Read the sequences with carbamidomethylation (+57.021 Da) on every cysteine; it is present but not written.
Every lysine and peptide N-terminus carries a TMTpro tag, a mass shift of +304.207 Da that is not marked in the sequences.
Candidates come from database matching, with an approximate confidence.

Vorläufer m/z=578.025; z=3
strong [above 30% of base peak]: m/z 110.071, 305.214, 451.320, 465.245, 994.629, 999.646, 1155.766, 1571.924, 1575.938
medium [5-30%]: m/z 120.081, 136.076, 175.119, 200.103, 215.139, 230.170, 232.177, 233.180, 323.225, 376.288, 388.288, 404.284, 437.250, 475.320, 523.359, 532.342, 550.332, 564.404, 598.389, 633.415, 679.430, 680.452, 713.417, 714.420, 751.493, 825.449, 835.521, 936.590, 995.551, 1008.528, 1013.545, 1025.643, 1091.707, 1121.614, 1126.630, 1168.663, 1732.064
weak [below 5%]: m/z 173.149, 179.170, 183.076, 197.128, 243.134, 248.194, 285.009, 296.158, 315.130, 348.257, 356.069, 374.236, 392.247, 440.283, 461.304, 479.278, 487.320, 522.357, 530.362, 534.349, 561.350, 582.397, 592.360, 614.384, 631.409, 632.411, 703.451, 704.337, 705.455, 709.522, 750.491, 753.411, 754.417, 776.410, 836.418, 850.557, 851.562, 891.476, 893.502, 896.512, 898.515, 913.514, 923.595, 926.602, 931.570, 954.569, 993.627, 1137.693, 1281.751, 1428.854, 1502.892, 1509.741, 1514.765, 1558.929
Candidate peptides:
- KCGVDIK - 90%
Chemical formula: C58[13C]21H137N13[15N]6O20S
Calculated monoisotopic mass: 1731.0535 Da
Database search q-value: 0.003
From protein: Long-chain-fatty-acid--CoA ligase 6 (Acsl6, P33124)
Location: 240-246
Species: Rattus norvegicus
Fragment ions:
  305.21 cleaved tag
  451.32 y1
  564.40 y2
  679.43 y3
  709.52 a1
  835.52 y5
  954.57 b3
  995.55 y6
  1168.66 b5
  1281.75 b6
  1732.06 p

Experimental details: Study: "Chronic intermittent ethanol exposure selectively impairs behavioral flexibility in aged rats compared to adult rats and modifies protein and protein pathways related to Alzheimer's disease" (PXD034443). The sample was taken from Rattus norvegicus. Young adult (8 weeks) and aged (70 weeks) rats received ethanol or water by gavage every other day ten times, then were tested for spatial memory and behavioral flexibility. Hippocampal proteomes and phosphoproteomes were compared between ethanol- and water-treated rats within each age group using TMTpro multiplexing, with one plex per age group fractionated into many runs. Peptides were produced with trypsin as the protease. The spectra were recorded on Q Exactive HF.